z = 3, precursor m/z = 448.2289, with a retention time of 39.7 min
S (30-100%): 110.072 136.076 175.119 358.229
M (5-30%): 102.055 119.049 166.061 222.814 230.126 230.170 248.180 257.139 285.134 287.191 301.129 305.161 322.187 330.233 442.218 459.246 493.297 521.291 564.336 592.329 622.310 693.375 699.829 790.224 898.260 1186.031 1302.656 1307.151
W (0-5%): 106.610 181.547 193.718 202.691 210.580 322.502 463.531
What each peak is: 175.119 -> y1 | 322.187 -> y2 | 459.246 -> y3 | 230.126 -> y3++ | 622.310 -> y4 | 287.191 -> b1 | 358.229 -> b2 | 521.291 -> b3 | 592.329 -> b4 | 305.161 -> y2-NH3 | 330.233 -> a2 | 493.297 -> a3 | 564.336 -> a4 | 257.139 -> HF-CO internal | 285.134 -> HF internal | 301.129 -> YH internal | 102.055 -> E immonium | 110.072 -> H immonium | 136.076 -> Y immonium | 230.170 -> cleaved tag
Interpretation: (tmt)-GAYAEYHFR
ID confidence: 0.99
Modified residues: a TMT 6/10/11-plex tag on the N-terminus
Chemical formula: C60[13C]4H88N15[15N]O16
Theoretical neutral mass: 1341.6669 Da
Mass error: -1.5 ppm
Intensity explained: 82%
Cleavages seen: 8 of 8
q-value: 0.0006
From protein: Fibrinogen alpha chain (FGA, G1T0X2)
Position in protein: 682-690

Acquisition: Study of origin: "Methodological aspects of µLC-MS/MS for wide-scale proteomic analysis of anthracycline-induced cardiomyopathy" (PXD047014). Organism of origin: Oryctolagus cuniculus. Experimental condition: strain: New Zealand White; material: left ventricular myocardium; tmt channels: daunorubicin-treated and saline control, 3 animals each. Proteins were proteolysed with trypsin. Tandem mass spectra were obtained on Q Exactive by means of HCD fragmentation.